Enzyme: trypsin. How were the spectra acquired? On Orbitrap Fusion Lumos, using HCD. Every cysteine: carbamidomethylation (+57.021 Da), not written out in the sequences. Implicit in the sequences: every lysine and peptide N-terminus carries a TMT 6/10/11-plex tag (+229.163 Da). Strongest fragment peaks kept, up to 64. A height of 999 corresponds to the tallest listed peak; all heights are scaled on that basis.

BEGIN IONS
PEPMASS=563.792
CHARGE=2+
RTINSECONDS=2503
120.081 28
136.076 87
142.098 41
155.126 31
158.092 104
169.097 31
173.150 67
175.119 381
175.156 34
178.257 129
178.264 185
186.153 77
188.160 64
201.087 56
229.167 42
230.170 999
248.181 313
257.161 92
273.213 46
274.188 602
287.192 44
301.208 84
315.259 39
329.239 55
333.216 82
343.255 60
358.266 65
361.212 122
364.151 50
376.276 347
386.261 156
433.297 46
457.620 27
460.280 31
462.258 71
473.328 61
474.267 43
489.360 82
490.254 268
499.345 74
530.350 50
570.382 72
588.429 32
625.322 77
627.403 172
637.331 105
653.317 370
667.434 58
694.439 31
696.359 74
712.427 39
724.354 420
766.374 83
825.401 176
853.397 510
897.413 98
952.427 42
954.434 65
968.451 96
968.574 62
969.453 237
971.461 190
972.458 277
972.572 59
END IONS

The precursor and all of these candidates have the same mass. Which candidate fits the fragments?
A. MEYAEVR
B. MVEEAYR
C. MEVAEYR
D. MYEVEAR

A

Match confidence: 0.99
What each peak is: y1 175.119 | y2 274.188 | y4 474.267 | y5 637.331 | y6 766.374 | b1 361.212 | b2 490.254 | b3 653.317 | b4 724.354 | b5 853.397 | y1-NH3 158.092 | y2-NH3 257.161 | a1 333.216 | a2 462.258 | a3 625.322 | a4 696.359 | a5 825.401 | int EYA 364.151 | imm(Y) 136.076 | whole tag 230.170